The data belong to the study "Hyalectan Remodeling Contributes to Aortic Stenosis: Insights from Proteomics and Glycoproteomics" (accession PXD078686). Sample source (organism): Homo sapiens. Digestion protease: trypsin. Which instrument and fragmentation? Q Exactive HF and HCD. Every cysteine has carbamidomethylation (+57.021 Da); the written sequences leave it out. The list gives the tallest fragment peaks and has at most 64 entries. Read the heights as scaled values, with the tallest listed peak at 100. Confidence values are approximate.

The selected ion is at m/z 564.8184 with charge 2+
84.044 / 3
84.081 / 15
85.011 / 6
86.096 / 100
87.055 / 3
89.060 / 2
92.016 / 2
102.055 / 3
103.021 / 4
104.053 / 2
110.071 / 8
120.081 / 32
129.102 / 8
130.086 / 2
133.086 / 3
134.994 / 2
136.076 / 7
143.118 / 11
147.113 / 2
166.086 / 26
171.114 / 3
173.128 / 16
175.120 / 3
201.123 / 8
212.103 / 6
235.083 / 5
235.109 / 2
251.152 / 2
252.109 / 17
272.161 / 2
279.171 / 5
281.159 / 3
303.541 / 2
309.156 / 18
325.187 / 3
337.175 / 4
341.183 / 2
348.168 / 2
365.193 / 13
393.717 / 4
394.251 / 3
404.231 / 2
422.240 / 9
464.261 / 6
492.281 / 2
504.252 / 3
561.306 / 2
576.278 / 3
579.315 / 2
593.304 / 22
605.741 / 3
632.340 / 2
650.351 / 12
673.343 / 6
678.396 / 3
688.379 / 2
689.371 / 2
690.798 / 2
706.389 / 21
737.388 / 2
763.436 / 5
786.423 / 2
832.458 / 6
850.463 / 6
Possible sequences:
1. KSLYSAISLF [near certain]
Molecular formula: C54H85N11O15; Theoretical neutral mass: 1127.6227 Da; Precursor mass error: -0.4 ppm; Matched intensity: 51%; Cleavages seen: 6 of 9; Source protein: Asporin (ASPN, Q9BXN1); Residues whose order the peaks leave open: K1-Y4
Annotated peaks: 166.09 = y1 | 279.17 = y2 | 492.28 = b4 | 579.32 = b5 | 650.35 = b6 | 763.44 = b7 | 850.46 = b8 | 561.31 = b5-H2O | 632.34 = b6-H2O | 832.46 = b8-H2O | 173.13 = int SL-CO | 201.12 = int SL | 272.16 = int SAI | 84.08 = immonium K-NH3 | 86.10 = immonium L/I | 120.08 = immonium F | 136.08 = immonium Y